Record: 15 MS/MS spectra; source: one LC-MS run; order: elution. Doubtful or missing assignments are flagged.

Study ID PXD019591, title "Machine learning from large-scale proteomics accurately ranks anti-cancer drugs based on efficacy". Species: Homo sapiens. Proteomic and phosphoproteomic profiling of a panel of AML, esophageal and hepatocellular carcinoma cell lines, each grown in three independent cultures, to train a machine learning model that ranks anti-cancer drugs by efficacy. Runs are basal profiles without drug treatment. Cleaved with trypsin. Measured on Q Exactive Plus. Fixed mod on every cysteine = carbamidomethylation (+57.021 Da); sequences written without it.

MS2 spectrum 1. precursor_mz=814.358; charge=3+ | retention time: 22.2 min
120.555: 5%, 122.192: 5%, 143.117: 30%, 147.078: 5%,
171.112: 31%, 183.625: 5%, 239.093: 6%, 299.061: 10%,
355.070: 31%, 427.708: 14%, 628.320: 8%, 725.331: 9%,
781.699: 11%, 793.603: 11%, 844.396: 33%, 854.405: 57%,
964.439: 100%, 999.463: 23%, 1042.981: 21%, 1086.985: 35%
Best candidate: GLSSAGGGS[Phospho]PHREDAQPEHSASAR
Assignment confidence: 0.60
Could also be: anything else (prob. 0.40)
Fragment assignments:
* 964.44 = y19-H3PO4++
* 854.41 = y8
* 1086.99 = y22-H3PO4++
* 844.40 = y15++
* 171.11 = b2
* 143.12 = a2
* 427.71 = y8++
* 781.70 = parent-H3PO4+++
* 628.32 = y6

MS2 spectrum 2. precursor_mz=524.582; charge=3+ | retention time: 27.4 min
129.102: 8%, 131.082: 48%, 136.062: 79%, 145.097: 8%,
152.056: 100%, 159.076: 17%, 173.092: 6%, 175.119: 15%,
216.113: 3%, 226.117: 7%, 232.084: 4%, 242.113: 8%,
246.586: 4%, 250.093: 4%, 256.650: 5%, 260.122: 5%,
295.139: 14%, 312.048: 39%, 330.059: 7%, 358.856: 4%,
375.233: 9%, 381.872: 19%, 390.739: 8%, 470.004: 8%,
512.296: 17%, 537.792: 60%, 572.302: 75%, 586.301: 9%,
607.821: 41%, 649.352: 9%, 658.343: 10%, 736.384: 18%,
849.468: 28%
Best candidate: SATAS[Phospho]PQLSHHSLR
Assignment confidence: 0.99
Calculated mass: 1570.7253 Da | Share of listed intensity explained: 55% | Bonds covered: 9 of 13 | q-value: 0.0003 | From protein: Isoform 3 of Sorbin and SH3 domain-containing protein 1 (SORBS1, Q9BX66-3)
Fragment assignments:
* 572.30 = y10-H3PO4++
* 537.79 = y9++
* 131.08 = a2
* 607.82 = y11-H3PO4++
* 849.47 = y7
* 736.38 = y6
* 512.30 = y4
* 159.08 = b2
* 175.12 = y1
* 658.34 = y12-H3PO4++
* 649.35 = y5
* 375.23 = y3
* 242.11 = b3-H2O
* 145.10 = internal AT-CO
* 226.12 = internal PQ
* 173.09 = internal AT
* 256.65 = y4++
* 260.12 = b3

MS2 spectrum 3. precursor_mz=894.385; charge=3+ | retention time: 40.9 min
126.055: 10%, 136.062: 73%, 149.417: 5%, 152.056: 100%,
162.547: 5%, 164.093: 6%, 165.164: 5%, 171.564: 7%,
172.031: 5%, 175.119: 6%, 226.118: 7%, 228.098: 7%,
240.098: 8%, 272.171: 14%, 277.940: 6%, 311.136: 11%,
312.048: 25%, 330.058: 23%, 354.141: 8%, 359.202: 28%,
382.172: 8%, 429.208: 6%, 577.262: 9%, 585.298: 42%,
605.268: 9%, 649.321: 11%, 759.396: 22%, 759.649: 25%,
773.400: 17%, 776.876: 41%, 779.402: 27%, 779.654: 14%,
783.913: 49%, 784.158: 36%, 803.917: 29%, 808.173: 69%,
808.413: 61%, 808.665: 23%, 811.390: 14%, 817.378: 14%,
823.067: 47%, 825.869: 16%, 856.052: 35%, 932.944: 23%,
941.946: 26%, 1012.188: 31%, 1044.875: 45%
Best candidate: QQDLHLES[Phospho]PQRQPEYS[Phospho]PESPR
Assignment confidence: 0.90
Calculated mass: 2680.1320 Da | Share of listed intensity explained: 17% | Bonds covered: 5 of 20 | From protein: Coiled-coil domain-containing protein 86 (CCDC86, Q9H6F5)
Fragment assignments:
* 585.30 = y5
* 776.88 = y13-H3PO4++
* 359.20 = y3
* 825.87 = y13++
* 817.38 = y7-H3PO4
* 272.17 = y2
* 605.27 = b5-NH3
* 354.14 = b3-H2O
* 240.10 = b2-NH3
* 175.12 = y1

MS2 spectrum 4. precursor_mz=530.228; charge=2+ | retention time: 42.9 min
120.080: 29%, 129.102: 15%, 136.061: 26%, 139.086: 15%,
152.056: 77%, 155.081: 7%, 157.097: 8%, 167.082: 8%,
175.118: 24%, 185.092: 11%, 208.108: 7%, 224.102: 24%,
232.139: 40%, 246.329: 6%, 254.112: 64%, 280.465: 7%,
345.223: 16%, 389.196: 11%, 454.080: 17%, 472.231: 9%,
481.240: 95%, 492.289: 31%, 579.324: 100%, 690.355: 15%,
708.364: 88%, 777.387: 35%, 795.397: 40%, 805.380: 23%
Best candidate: S[Phospho]PSESFIGR
Assignment confidence: 0.75
Could also be: SPS[Phospho]ESFIGR (prob. 0.25)
The peaks do not settle the modification site.
From protein: Serine/threonine-protein kinase D1 (PRKD1, Q15139)
Fragment assignments, taking the likeliest candidate:
* 579.32 = y5
* 481.24 = parent-H3PO4++
* 708.36 = y6
* 254.11 = b3-H3PO4
* 795.40 = y7
* 232.14 = y2
* 777.39 = y7-H2O
* 492.29 = y4
* 120.08 = immonium F
* 175.12 = y1
* 345.22 = y3
* 690.36 = y6-H2O
* 389.20 = y7-H2O++
* 185.09 = internal PS
* 167.08 = b2-H3PO4
* 157.10 = internal PS-CO

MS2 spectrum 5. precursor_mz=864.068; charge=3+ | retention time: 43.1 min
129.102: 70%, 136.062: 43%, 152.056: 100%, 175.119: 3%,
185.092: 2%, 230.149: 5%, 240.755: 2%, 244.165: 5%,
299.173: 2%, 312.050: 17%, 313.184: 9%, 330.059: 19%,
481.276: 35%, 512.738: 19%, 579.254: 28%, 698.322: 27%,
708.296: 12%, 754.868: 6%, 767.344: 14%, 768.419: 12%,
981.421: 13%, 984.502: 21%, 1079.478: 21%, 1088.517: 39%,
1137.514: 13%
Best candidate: STKPPSSHSDIEELTDSSLPAS[Phospho]PK
Assignment confidence: 0.90
Calculated mass: 2589.1847 Da | Share of listed intensity explained: 57% | Bonds covered: 7 of 23 | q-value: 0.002 | From protein: Neuron navigator 3 (NAV3, Q8IVL0)
Fragment assignments:
* 129.10 = y1-H2O
* 1088.52 = y21-H3PO4++
* 481.28 = y5-H3PO4
* 579.25 = y5
* 698.32 = b13++
* 984.50 = y10-H3PO4
* 512.74 = b10++
* 981.42 = y9
* 1137.51 = y21++
* 768.42 = y8-H3PO4
* 313.18 = y3-H3PO4
* 754.87 = b14++
* 244.17 = y2
* 230.15 = internal TK
* 299.17 = b3-H2O
* 185.09 = internal PS

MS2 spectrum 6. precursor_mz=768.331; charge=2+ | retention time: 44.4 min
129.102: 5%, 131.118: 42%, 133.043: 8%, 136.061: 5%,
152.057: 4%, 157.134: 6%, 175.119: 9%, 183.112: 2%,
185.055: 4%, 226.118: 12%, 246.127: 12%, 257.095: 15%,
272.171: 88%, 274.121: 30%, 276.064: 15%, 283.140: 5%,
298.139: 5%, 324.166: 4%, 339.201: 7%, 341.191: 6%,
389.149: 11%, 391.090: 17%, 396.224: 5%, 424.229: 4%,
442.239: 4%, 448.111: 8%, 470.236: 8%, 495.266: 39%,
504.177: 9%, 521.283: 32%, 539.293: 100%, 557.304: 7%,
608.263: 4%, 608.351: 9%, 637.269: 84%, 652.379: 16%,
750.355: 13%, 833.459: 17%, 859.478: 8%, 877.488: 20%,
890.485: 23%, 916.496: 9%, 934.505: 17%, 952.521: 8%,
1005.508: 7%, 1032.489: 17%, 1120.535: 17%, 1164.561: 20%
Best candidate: LCDDGPQLPTS[Phospho]PR
Assignment confidence: 0.98
Calculated mass: 1534.6487 Da | Share of listed intensity explained: 65% | Bonds covered: 7 of 12 | From protein: Vinexin (SORBS3, O60504)
Fragment assignments:
* 539.29 = y5-H3PO4
* 272.17 = y2
* 637.27 = y5
* 274.12 = b2
* 1164.56 = y11-H3PO4
* 877.49 = y8-H3PO4
* 391.09 = internal CDD
* 1032.49 = y9
* 934.51 = y9-H3PO4
* 652.38 = y6-H3PO4
* 276.06 = internal CD
* 750.36 = y6
* 246.13 = a2
* 226.12 = internal PQ
* 389.15 = b3
* 175.12 = y1
* 504.18 = b4
* 133.04 = immonium C(cam)
* 448.11 = internal CDDG
* 339.20 = internal PQL
* 341.19 = y3-H3PO4
* 283.14 = internal GPQ
* 396.22 = internal GPQL
* 442.24 = y4-H3PO4

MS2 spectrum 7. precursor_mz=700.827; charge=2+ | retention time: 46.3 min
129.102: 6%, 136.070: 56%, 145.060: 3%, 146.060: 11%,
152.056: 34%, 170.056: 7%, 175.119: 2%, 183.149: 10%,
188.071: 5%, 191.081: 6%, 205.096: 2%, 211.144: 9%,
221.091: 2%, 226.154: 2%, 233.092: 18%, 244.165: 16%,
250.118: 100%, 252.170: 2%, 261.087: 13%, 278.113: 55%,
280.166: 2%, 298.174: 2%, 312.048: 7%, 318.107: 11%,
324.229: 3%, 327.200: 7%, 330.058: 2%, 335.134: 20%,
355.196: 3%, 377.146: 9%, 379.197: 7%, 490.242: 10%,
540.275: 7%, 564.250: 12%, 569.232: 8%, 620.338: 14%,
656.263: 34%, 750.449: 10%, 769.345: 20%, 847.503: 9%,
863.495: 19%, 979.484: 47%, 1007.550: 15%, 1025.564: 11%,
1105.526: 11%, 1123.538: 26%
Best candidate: NYGSPLISGST[Phospho]PK
Assignment confidence: 0.90
Could also be: NYGSPLISGS[Phospho]TPK (prob. 0.05)
The peaks do not settle the modification site.
Calculated mass: 1399.6385 Da | Share of listed intensity explained: 63% | Bonds covered: 7 of 12 | From protein: Mediator of RNA polymerase II transcription subunit 1 (MED1, Q15648)
Fragment assignments, taking the likeliest candidate:
* 250.12 = a2
* 278.11 = b2
* 979.48 = y9
* 656.26 = y6
* 1123.54 = y11
* 335.13 = b3
* 769.35 = y7
* 244.17 = y2
* 261.09 = b2-NH3
* 1105.53 = y11-H2O
* 318.11 = b3-NH3
* 1025.56 = y11-H3PO4
* 183.15 = internal PL-CO
* 490.24 = y9++
* 211.14 = internal PL
* 569.23 = y5
* 327.20 = y3-H3PO4
* 129.10 = y1-H2O
* 355.20 = internal GSPL
* 145.06 = internal GS
* 324.23 = internal PLI
* 298.17 = internal SPL
* 280.17 = internal SPL-H2O
* 226.15 = y2-H2O
* 221.09 = internal YG

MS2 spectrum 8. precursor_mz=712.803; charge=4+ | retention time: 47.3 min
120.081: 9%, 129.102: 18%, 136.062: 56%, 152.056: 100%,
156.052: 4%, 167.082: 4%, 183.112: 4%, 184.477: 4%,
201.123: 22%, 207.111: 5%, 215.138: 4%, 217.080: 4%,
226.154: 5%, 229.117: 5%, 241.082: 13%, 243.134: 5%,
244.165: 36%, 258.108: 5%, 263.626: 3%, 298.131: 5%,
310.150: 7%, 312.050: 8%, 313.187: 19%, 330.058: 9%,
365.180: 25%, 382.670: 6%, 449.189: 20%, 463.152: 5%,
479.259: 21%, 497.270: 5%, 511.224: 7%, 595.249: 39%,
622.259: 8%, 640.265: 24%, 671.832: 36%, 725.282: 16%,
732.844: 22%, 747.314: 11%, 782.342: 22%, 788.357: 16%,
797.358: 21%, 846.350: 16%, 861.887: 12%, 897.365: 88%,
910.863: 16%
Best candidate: TAHNSEAADLEESFNEHELEPSS[Phospho]PK
Assignment confidence: 0.85
Could also be: anything else (prob. 0.15)
Calculated mass: 2847.1872 Da | Share of listed intensity explained: 52% | Bonds covered: 8 of 24 | From protein: Isoform 2 of PHD finger protein 6 (PHF6, Q8IWS0-2)
Fragment assignments:
* 897.37 = b9
* 595.25 = y5
* 244.17 = y2
* 640.27 = b6
* 782.34 = b8
* 201.12 = internal DL-CO
* 449.19 = b9++
* 313.19 = y3-H3PO4
* 129.10 = y1-H2O
* 846.35 = y14-H2O++
* 910.86 = y15-H2O++
* 747.31 = y12++
* 120.08 = immonium F
* 622.26 = b6-H2O
* 310.15 = b3
* 511.22 = b5
* 382.67 = b8-H2O++
* 243.13 = internal LE
* 497.27 = y5-H3PO4
* 226.15 = y2-H2O
* 258.11 = internal AAD
* 229.12 = internal DL
* 298.13 = y5++
* 217.08 = internal SE
* 215.14 = internal LE-CO

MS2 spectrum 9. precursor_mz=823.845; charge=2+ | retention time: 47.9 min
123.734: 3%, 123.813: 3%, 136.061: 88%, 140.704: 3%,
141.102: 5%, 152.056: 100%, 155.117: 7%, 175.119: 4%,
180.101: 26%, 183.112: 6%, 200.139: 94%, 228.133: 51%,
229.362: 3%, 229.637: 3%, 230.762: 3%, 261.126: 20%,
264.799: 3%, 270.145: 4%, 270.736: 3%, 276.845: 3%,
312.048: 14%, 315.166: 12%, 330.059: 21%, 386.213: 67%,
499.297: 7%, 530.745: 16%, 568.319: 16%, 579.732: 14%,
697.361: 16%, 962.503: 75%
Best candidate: NISSSPS[Phospho]VES[Phospho]LPGGR
Assignment confidence: 0.75
Could also be: NISSS[Phospho]PSVES[Phospho]LPGGR (prob. 0.10); NISS[Phospho]SPSVES[Phospho]LPGGR (prob. 0.10)
The peaks do not settle the modification site.
From protein: TBC1 domain family member 5 (TBC1D5, Q92609)
Fragment assignments, taking the likeliest candidate:
* 200.14 = a2
* 386.21 = y4
* 228.13 = b2
* 697.36 = y7-H3PO4
* 568.32 = y6-H3PO4
* 530.75 = y10-H3PO4++
* 579.73 = y10++
* 315.17 = b3
* 499.30 = y5
* 175.12 = y1

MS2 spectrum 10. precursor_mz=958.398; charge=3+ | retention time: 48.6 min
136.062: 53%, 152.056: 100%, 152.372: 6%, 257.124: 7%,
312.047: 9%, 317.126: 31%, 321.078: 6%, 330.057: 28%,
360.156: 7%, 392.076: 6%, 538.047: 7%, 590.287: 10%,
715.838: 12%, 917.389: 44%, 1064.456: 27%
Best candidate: MGQAGSTISNS[Phospho]HAQPFDFPDDNQNSK
Assignment confidence: 0.15
Could also be: MGQAGSTIS[Phospho]NSHAQPFDFPDDNQNSK (prob. 0.15); MGQAGS[Phospho]TISNSHAQPFDFPDDNQNSK (prob. 0.15); MGQAGST[Phospho]ISNSHAQPFDFPDDNQNSK (prob. 0.10); anything else (prob. 0.45)
The peaks do not settle the modification site.
Fragment assignments, taking the likeliest candidate:
* 917.39 = y8
* 317.13 = b3
* 1064.46 = y9
* 590.29 = y5
* 257.12 = internal GQA
* 360.16 = internal PFD

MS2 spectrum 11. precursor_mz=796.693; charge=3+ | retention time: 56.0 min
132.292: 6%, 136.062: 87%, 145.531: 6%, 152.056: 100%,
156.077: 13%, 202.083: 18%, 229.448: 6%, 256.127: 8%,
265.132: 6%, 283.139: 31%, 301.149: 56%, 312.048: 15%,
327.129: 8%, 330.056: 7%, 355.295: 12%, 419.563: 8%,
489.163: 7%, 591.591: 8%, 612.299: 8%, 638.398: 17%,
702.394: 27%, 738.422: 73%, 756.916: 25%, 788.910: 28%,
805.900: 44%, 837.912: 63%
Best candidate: NSVLSDPGLDS[Phospho]PRTS[Phospho]PVIM[Oxidation]AR
Assignment confidence: 0.70
Could also be: NSVLSDPGLDS[Phospho]PRT[Phospho]SPVIM[Oxidation]AR (prob. 0.10); NSVLSDPGLDSPRT[Phospho]S[Phospho]PVIM[Oxidation]AR (prob. 0.05); anything else (prob. 0.15)
The peaks do not settle the modification site.
From protein: Rho guanine nucleotide exchange factor 11 (ARHGEF11, O15085)
Fragment assignments, taking the likeliest candidate:
* 837.91 = y15-H3PO4++
* 301.15 = b3
* 283.14 = b3-H2O
* 702.39 = y6
* 202.08 = b2
* 638.40 = y6-CH4SO
* 612.30 = y10++

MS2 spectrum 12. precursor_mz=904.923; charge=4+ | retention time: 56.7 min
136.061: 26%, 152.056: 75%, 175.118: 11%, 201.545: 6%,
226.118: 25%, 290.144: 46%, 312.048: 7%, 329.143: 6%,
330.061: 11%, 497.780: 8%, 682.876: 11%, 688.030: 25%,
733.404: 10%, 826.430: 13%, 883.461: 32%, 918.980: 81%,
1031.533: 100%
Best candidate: TAST[Phospho]PT[Phospho]PPQTGGGLEPQANGETPQVAVIVRPDDR
Assignment confidence: 0.20
Could also be: TAS[Phospho]T[Phospho]PTPPQTGGGLEPQANGETPQVAVIVRPDDR (prob. 0.10); TAS[Phospho]TPT[Phospho]PPQTGGGLEPQANGETPQVAVIVRPDDR (prob. 0.10); anything else (prob. 0.60)
The peaks do not settle the modification site.
Fragment assignments, taking the likeliest candidate:
* 1031.53 = y19++
* 918.98 = y17++
* 290.14 = y2
* 883.46 = y16++
* 226.12 = internal PQ
* 688.03 = y19+++
* 826.43 = y15++
* 175.12 = y1
* 682.88 = y12++
* 733.40 = y13++

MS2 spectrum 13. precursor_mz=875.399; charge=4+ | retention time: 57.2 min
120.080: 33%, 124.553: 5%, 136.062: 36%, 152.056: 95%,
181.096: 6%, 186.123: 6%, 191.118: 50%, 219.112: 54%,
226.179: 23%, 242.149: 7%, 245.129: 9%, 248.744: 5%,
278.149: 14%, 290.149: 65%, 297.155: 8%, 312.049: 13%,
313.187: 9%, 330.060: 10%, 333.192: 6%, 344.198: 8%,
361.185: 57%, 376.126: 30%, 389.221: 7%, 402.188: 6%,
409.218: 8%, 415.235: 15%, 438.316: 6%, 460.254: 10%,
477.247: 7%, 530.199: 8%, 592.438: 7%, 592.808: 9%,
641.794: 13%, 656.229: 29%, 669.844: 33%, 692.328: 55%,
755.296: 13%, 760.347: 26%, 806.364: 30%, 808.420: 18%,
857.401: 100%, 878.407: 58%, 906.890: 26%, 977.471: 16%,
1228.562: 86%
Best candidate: AFAAVPTSHPPEDAPAQPPT[Phospho]PGPAAS[Phospho]PEQLSFR
Assignment confidence: 0.85
Could also be: anything else (prob. 0.15)
Calculated mass: 3497.5694 Da | Share of listed intensity explained: 53% | Bonds covered: 7 of 32 | From protein: Protein scribble homolog (SCRIB, Q14160)
Fragment assignments:
* 857.40 = y16-H3PO4++
* 1228.56 = b25++
* 290.15 = b3
* 361.19 = b4
* 219.11 = b2
* 191.12 = a2
* 669.84 = y13-H3PO4++
* 120.08 = immonium F
* 376.13 = internal PPT[Phospho]
* 760.35 = y14-H3PO4++
* 641.79 = y11++
* 460.25 = b5
* 592.81 = y11-H3PO4++
* 530.20 = internal PPT[Phospho]PG
* 297.16 = internal PAQ
* 409.22 = y3
* 242.15 = internal QL
* 333.19 = a4

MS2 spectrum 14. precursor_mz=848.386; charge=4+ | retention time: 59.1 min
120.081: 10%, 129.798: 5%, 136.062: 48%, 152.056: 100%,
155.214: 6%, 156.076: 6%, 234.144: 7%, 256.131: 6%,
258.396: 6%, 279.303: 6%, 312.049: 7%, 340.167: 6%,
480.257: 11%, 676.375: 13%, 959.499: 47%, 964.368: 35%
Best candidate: RNS[Phospho]PM[Oxidation]AQT[Phospho]PPCHLPNIPGVTSPGTLIEDSK
Assignment confidence: 0.45
Could also be: RNS[Phospho]PM[Oxidation]AQTPPCHLPNIPGVTS[Phospho]PGTLIEDSK (prob. 0.10); anything else (prob. 0.45)
The peaks do not settle the modification site.
Fragment assignments, taking the likeliest candidate:
* 959.50 = y9
* 964.37 = b8-H3PO4
* 480.26 = y9++
* 234.14 = y2
* 340.17 = b3-H3PO4
* 256.13 = internal PGT

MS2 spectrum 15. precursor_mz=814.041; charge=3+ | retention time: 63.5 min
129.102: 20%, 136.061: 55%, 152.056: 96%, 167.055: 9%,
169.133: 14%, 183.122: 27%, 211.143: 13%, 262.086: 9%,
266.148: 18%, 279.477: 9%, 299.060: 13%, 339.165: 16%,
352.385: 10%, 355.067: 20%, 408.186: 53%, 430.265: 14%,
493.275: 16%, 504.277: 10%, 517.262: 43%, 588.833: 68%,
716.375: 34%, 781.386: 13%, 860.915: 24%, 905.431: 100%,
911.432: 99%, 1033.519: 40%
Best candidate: [Gln->pyro-Glu]-QVQS[Phospho]LTCEVDALKGTNESLER
Assignment confidence: 0.90
Calculated mass: 2439.0989 Da | Share of listed intensity explained: 52% | Bonds covered: 7 of 20 | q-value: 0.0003 | From protein: Vimentin (VIM, P08670)
Fragment assignments:
* 905.43 = y8
* 911.43 = y16++
* 408.19 = b4-H3PO4
* 517.26 = y9++
* 1033.52 = y9
* 716.38 = y13++
* 860.92 = y15++
* 339.17 = b3
* 781.39 = parent-H3PO4+++
* 504.28 = y4
* 262.09 = internal TC